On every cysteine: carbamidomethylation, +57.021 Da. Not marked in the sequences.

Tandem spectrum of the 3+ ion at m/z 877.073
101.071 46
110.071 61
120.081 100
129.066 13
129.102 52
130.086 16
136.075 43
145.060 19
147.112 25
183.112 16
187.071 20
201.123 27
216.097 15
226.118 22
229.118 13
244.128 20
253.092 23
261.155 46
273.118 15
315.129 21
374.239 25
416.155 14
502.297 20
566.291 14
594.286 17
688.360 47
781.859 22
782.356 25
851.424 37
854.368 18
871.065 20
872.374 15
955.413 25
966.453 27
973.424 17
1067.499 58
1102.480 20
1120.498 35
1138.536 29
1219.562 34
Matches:
#1 EVLDHYDTFVGSQATDYGEQLNK, 99%
Modifications: none; Calculated monoisotopic mass: 2628.1980 Da; Intensity explained: 95%; Cleavages seen: 15 of 22; Protein: Reticulocalbin-3 (Bma-calu-1, A0A4E9ETW3); Position in protein: 279-301; Observed mass: 2628.197 Da; Residues the ladder does not order: E1-V2, L3-H5, Y6-D7, G11-Q13, G18-E19
What each peak is: 101.071 immonium Q, 110.071 immonium H, 120.081 immonium F, 129.102 y1-H2O, 130.086 y1-NH3, 136.075 immonium Y, 145.060 GS internal, 147.112 y1, 187.071 GE internal, 201.123 a2, 216.097 SQ internal, 229.118 b2, 244.128 y2-NH3, 253.092 DH internal, 261.155 y2, 273.118 GSQ internal, 315.129 GEQ internal, 374.239 y3, 416.155 DHY internal, 502.297 y4, 566.291 a5, 594.286 b5, 688.360 y6, 781.859 b14(2+), 782.356 b14(2+) M+1, 851.424 y7, 854.368 b7-H2O, 871.065 prec-H2O(3+), 872.374 b7, 955.413 b8-H2O, 966.453 y8, 973.424 b8, 1067.499 y9, 1102.480 b9-H2O, 1120.498 b9, 1138.536 y10, 1219.562 b10

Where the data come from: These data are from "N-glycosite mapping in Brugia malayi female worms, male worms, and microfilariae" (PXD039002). This sample is of Brugia malayi origin. Proteins were cut into peptides with trypsin. Fragment spectra were generated by HCD and measured on Q Exactive.